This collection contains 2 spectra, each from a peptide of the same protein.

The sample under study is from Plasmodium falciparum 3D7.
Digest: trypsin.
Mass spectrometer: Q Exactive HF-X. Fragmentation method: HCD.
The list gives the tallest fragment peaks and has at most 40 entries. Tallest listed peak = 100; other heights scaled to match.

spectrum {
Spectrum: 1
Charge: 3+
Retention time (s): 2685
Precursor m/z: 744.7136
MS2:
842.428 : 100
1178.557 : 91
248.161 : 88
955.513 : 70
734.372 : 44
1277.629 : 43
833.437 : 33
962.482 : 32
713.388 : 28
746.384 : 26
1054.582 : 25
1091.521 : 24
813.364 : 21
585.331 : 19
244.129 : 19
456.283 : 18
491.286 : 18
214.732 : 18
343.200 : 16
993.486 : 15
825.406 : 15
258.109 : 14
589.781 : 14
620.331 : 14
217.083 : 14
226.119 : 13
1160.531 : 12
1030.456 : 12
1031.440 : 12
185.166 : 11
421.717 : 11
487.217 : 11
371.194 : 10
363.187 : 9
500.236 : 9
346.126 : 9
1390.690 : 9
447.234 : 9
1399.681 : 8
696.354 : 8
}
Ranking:
1) KDVIEQEIVSEEVNEKDTK (confidence 0.99)
Labelled peaks:
y2: 248.161
y3: 363.187
y4: 491.286
y5: 620.331
y6: 734.372
y7: 833.437
y8: 962.482
y9: 1091.521
y10: 1178.557
y10++: 589.781
y11: 1277.629
y12: 1390.690
b2: 244.129
b3: 343.200
b4: 456.283
b5: 585.331
b6: 713.388
b7: 842.428
b7++: 421.717
b8: 955.513
b9: 1054.582
b12: 1399.681
y10-H2O: 1160.531
b2-H2O: 226.119
b6-NH3: 696.354
b7-NH3: 825.406
int SE: 217.083
int EQ: 258.109
int SEE: 346.126
int IEQ: 371.194
int NEKD: 487.217
int IEQE: 500.236

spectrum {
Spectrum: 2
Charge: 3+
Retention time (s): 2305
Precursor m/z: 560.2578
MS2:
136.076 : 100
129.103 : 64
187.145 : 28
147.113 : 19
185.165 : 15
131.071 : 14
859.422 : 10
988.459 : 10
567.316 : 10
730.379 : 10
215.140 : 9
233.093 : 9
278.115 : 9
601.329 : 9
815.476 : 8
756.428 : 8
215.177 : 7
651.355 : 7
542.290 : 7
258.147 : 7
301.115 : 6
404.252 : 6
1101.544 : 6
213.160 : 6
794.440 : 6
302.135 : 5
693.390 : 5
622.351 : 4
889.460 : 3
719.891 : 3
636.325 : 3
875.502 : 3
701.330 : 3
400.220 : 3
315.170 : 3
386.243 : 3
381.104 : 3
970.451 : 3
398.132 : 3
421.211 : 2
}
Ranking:
1) YNNGELEEYYKEK (confidence 0.99)
Labelled peaks:
y1: 147.113
y3: 404.252
y4: 567.316
y5: 730.379
y6: 859.422
y7: 988.459
y8: 1101.544
y11++: 701.330
b2: 278.115
y1-H2O: 129.103
y2-H2O: 258.147
y3-H2O: 386.243
y6-H2O++: 421.211
y7-H2O: 970.451
int NGE: 301.115
imm Y: 136.076

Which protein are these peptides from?
Mature parasite-infected erythrocyte surface antigen (PF3D7_0500800, Q8I492).

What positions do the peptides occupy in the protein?
KDVIEQEIVSEEVNEKDTK (1156-1174), YNNGELEEYYKEK (1290-1302).

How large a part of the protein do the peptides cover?
32 of its 1434 residues (2%).